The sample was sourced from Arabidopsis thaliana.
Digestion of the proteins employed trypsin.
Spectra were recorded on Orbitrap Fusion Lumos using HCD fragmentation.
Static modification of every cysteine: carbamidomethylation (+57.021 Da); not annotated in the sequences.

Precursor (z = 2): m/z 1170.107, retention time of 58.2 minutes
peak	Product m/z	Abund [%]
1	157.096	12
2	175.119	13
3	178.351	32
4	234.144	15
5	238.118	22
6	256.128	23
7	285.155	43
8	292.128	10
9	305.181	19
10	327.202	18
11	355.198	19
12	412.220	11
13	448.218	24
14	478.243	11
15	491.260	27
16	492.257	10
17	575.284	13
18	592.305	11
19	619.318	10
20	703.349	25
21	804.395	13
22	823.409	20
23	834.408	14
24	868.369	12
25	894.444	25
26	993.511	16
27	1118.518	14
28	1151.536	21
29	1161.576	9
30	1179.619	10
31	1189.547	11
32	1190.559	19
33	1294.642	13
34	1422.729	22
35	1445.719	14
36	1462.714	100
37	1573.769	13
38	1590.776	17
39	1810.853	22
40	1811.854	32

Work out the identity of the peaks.
- y2 +SK, 234.144
- y3 +A, 305.181
- y4 +W, 491.260
- y5 +Q, 619.318
- y7 +GF, 823.409
- y8 +A, 894.444
- y9 +V, 993.511
- y11 +SV, 1179.619
- y12 +D, 1294.642
- y13 +K, 1422.729
- b2 +GV, 157.096
- b3 +Q, 285.155
- b4 +Y, 448.218
- b7 +LNE, 804.395
- y13-NH3 2+, 703.349
- precursor-NH3 2+, 1161.576
- internal VVAG, 327.202

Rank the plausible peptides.
GVQYLNEIKDSVVAGFQWASK
Estimated confidence: 99%
Close rivals: none in contention

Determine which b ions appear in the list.
b2, b3, b4 and b7.

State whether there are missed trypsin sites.
Number missed: 1, directly after K9.

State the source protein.
Elongation factor 2 (LOS1, Q9ASR1), residues 653 to 673 (shared; other genes: 5).